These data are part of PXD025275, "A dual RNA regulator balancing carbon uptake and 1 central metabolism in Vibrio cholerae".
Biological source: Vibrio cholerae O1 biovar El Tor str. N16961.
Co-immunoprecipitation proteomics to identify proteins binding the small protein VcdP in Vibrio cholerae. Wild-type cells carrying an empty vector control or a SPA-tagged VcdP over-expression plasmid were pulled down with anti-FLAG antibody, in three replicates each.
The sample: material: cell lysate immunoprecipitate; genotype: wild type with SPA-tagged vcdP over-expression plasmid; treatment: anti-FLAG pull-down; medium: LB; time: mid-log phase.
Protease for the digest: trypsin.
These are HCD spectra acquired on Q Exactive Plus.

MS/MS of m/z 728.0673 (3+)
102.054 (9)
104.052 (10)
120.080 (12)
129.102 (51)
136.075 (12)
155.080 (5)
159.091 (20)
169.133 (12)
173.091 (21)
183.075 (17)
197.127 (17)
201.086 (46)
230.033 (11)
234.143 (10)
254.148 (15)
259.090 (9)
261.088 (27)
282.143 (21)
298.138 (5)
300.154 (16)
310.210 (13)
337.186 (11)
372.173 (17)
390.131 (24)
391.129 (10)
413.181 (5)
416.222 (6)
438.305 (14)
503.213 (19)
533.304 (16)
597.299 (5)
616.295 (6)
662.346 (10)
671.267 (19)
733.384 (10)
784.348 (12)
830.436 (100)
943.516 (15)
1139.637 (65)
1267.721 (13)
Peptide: EAVMEEIIKPVLPAEWLSK
Est. probability: 99%
Formula: C101H164N22O29S
Mass error: +2.1 ppm
Bonds covered: 9 of 18
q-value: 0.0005
Precursor neutral mass: 2181.180 Da
Stretches of unproven order: E1-A2, M4-K9, P10-V11, W16-L17, S18-K19
Assigned peaks:
y2 234.143
y4 533.304
y5 662.346
y6 733.384
y7 830.436
y8 943.516
y10 1139.637
b2 201.086
b3 300.154
y1-18 129.102
b2-18 183.075
b3-18 282.143
b4-18 413.181
b6-18 671.267
b7-18 784.348
a1 102.054
a2 173.091
int(PV-28) 169.133
int(PV) 197.127
int(EE) 259.090
int(ME) 261.088
int(PAE) 298.138
int(PVL) 310.210
int(EEI) 372.173
int(MEE) 390.131
int(IKPV) 438.305
int(MEEI) 503.213
int(PAEWL) 597.299
imm(M) 104.052
imm(W) 159.091